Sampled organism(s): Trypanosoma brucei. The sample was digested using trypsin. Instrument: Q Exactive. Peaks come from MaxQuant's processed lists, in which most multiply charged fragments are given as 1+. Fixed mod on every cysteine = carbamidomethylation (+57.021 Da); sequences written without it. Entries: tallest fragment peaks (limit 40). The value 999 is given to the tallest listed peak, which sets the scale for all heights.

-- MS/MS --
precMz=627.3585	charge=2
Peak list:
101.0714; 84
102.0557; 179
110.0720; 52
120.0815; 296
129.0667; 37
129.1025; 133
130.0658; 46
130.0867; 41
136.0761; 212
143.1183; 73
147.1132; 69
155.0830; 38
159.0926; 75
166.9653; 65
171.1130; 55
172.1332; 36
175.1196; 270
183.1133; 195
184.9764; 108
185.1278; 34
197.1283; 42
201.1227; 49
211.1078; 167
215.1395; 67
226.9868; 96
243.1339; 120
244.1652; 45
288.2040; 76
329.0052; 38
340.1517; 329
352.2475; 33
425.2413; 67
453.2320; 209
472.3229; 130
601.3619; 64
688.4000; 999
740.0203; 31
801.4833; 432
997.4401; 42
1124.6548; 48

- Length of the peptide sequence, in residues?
  11 residues.

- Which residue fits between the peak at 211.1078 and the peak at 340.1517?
  That is a gap of 129.0439, so it matches glutamate (E) (residue mass 129.0426).

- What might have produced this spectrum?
  [Gln->pyro-Glu]-QVELLSEALLR - 99%

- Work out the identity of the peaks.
  y1 +R (175.1196), y2 +L (288.2040), y4 +AL (472.3229), y5 +E (601.3619), y6 +S (688.4000), y7 +L (801.4833), b2 +[Gln->pyro-Glu]-QV (211.1078), b3 +E (340.1517), b4 +L (453.2320), y10-H2O (1124.6548), a2 (183.1133), a4 (425.2413), internal-AL (185.1278), internal-LS (201.1227), internal-EL-CO (215.1395), internal-EL (243.1339), immonium Q (101.0714), immonium E (102.0557)